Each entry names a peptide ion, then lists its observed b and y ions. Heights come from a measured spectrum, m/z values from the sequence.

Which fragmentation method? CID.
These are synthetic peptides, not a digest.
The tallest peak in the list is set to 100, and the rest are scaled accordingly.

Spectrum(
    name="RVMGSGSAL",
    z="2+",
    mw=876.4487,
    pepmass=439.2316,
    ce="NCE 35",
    data=[(132.102, 14, "y1"), (203.139, 14, "y2"), (256.177, 5, "b2"), (290.171, 2, "y3"), (338.166, 3, "b7^2+"), (347.193, 6, "y4"), (373.684, 43, "b8^2+"), (387.217, 11, "b3"), (444.239, 1, "b4"), (491.246, 8, "y6"), (531.271, 8, "b5"), (588.292, 5, "b6"), (622.286, 5, "y7"), (675.324, 30, "b7"), (746.361, 100, "b8")]
)

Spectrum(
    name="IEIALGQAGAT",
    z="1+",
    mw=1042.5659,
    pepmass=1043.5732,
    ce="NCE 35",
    data=[(427.255, 3, "b4"), (504.241, 5, "y6"), (540.339, 4, "b5"), (597.361, 2, "b6"), (617.325, 8, "y7"), (688.362, 7, "y8"), (725.419, 16, "b7"), (796.456, 38, "b8"), (801.446, 6, "y9"), (853.478, 17, "b9"), (924.515, 100, "b10"), (930.489, 2, "y10")]
)

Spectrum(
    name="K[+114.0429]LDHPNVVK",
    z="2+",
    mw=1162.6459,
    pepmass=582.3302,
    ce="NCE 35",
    data=[(246.181, 23, "y2"), (345.250, 6, "y3"), (356.229, 22, "b2"), (404.719, 2, "y7^2+"), (410.209, 14, "b6^2+"), (459.293, 54, "y4"), (461.261, 4, "y8^2+"), (471.256, 54, "b3"), (509.277, 42, "b8^2+"), (556.345, 100, "y5"), (608.315, 58, "b4"), (693.404, 69, "y6"), (705.368, 3, "b5"), (808.431, 70, "y7"), (819.411, 8, "b6"), (918.479, 52, "b7"), (921.515, 8, "y8"), (1017.548, 89, "b8")]
)

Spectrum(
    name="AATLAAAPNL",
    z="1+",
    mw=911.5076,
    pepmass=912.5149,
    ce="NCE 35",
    data=[(343.198, 10, "y3"), (414.235, 12, "y4"), (428.250, 4, "b5"), (485.272, 5, "y5"), (499.287, 15, "b6"), (556.309, 4, "y6"), (570.325, 100, "b7"), (667.377, 4, "b8"), (669.393, 4, "y7"), (770.441, 4, "y8"), (781.420, 15, "b9")]
)

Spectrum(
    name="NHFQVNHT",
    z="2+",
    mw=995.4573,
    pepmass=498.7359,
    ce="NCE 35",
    data=[(235.622, 2, "y4^2+"), (252.109, 63, "b2"), (257.124, 8, "y2"), (370.677, 1, "b6^2+"), (371.167, 10, "y3"), (373.185, 2, "y6^2+"), (399.178, 24, "b3"), (439.207, 100, "b7^2+"), (441.714, 21, "y7^2+"), (470.236, 17, "y4"), (527.236, 7, "b4"), (598.294, 19, "y5"), (626.305, 12, "b5"), (740.347, 23, "b6"), (745.363, 77, "y6"), (877.406, 2, "b7")]
)

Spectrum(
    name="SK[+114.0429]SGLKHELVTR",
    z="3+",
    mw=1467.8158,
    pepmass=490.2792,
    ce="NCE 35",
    data=[(175.119, 4, "y1"), (276.167, 5, "y2"), (330.177, 13, "b2"), (358.208, 2, "b6^2+"), (375.235, 12, "y3"), (377.714, 57, "y6^2+"), (417.209, 19, "b3"), (426.738, 4, "b7^2+"), (441.761, 6, "y7^2+"), (474.231, 6, "b4"), (498.303, 2, "y8^2+"), (526.814, 24, "y9^2+"), (547.801, 6, "b9^2+"), (570.330, 100, "y10^2+"), (587.315, 14, "b5"), (597.336, 11, "b10^2+"), (617.362, 31, "y5"), (647.859, 2, "b11^2+"), (691.399, 2, "y11^2+"), (715.410, 8, "b6"), (754.421, 16, "y6")]
)

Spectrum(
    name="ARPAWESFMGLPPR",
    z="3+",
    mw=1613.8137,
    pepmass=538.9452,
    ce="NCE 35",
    data=[(175.119, 6, "y1"), (185.116, 6, "y3^2+"), (198.621, 2, "b4^2+"), (228.146, 2, "b2"), (241.658, 2, "y4^2+"), (270.169, 2, "y5^2+"), (272.172, 5, "y2"), (291.661, 2, "b5^2+"), (335.689, 7, "y6^2+"), (356.182, 4, "b6^2+"), (369.224, 92, "y3"), (396.235, 2, "b4"), (399.698, 11, "b7^2+"), (409.223, 10, "y7^2+"), (452.739, 6, "y8^2+"), (473.233, 26, "b8^2+"), (482.309, 18, "y4"), (517.260, 15, "y9^2+"), (567.263, 27, "b10^2+"), (582.315, 2, "b5"), (610.300, 15, "y10^2+"), (623.805, 100, "b11^2+"), (645.819, 4, "y11^2+"), (670.370, 18, "y6"), (672.332, 9, "b12^2+"), (694.345, 15, "y12^2+"), (711.357, 7, "b6"), (720.858, 8, "b13^2+"), (798.389, 8, "b7"), (817.439, 14, "y7"), (904.471, 2, "y8"), (945.458, 7, "b8"), (1133.520, 1, "b10"), (1246.604, 2, "b11")]
)

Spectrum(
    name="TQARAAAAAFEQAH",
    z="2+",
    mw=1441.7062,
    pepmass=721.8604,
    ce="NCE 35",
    data=[(227.114, 6, "y2"), (355.172, 4, "y3"), (371.204, 2, "b8^2+"), (387.182, 1, "y7^2+"), (406.722, 2, "b9^2+"), (457.252, 1, "b4"), (458.220, 2, "y9^2+"), (480.257, 3, "b10^2+"), (484.215, 10, "y4"), (528.289, 7, "b5"), (544.778, 7, "b11^2+"), (571.789, 6, "y11^2+"), (599.326, 11, "b6"), (607.307, 2, "y12^2+"), (608.807, 7, "b12^2+"), (631.283, 21, "y5"), (644.326, 13, "b13^2+"), (670.363, 21, "b7"), (671.337, 7, "y13^2+"), (702.321, 15, "y6"), (741.400, 21, "b8"), (773.358, 12, "y7"), (812.437, 36, "b9"), (844.395, 5, "y8"), (915.432, 7, "y9"), (959.506, 35, "b10"), (1088.548, 35, "b11"), (1142.570, 2, "y11"), (1216.607, 36, "b12"), (1287.644, 100, "b13")]
)

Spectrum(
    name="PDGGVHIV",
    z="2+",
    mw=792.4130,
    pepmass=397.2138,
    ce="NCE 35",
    data=[(118.086, 2, "y1"), (213.087, 9, "b2"), (231.170, 10, "y2"), (234.152, 2, "y4^2+"), (262.663, 6, "y5^2+"), (270.108, 2, "b3"), (282.132, 26, "b6^2+"), (327.130, 1, "b4"), (338.674, 100, "b7^2+"), (348.687, 3, "y7^2+"), (368.229, 5, "y3"), (426.198, 2, "b5"), (467.298, 1, "y4"), (524.319, 3, "y5"), (563.257, 31, "b6"), (581.341, 18, "y6"), (676.341, 8, "b7"), (696.367, 12, "y7")]
)

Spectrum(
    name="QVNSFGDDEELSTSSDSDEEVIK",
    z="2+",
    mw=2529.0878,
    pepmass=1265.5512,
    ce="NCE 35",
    data=[(488.308, 4, "y4"), (617.350, 7, "y5"), (633.299, 2, "b6"), (705.336, 3, "y13^2+"), (732.377, 2, "y6"), (748.326, 6, "b7"), (769.857, 1, "y14^2+"), (819.409, 17, "y7"), (834.378, 1, "y15^2+"), (863.353, 1, "b8"), (891.892, 1, "y16^2+"), (934.436, 8, "y8"), (992.396, 4, "b9"), (1021.468, 23, "y9"), (1051.450, 6, "y19^2+"), (1094.966, 5, "y20^2+"), (1108.500, 44, "y10"), (1121.438, 8, "b10"), (1151.988, 12, "y21^2+"), (1201.522, 18, "y22^2+"), (1209.548, 40, "y11"), (1234.522, 23, "b11"), (1296.580, 100, "y12"), (1321.554, 3, "b12"), (1409.664, 40, "y13"), (1422.602, 4, "b13"), (1509.634, 3, "b14"), (1538.707, 17, "y14"), (1667.749, 17, "y15"), (1711.693, 5, "b16"), (1782.776, 16, "y16"), (1897.803, 2, "y17"), (1954.825, 20, "y18")]
)

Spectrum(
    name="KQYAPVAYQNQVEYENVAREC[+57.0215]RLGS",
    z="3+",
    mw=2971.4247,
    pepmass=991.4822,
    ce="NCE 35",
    data=[(491.261, 4, "b4"), (581.293, 1, "y10^2+"), (592.287, 2, "y5"), (727.346, 3, "y12^2+"), (758.420, 1, "b7"), (962.453, 3, "y16^2+"), (963.455, 7, "b16^2+"), (1026.482, 4, "y17^2+"), (1108.013, 13, "y18^2+"), (1143.532, 16, "y19^2+"), (1191.080, 2, "b20^2+"), (1193.066, 4, "y20^2+"), (1241.593, 100, "y21^2+"), (1277.111, 28, "y22^2+"), (1358.643, 45, "y23^2+"), (1422.672, 12, "y24^2+")]
)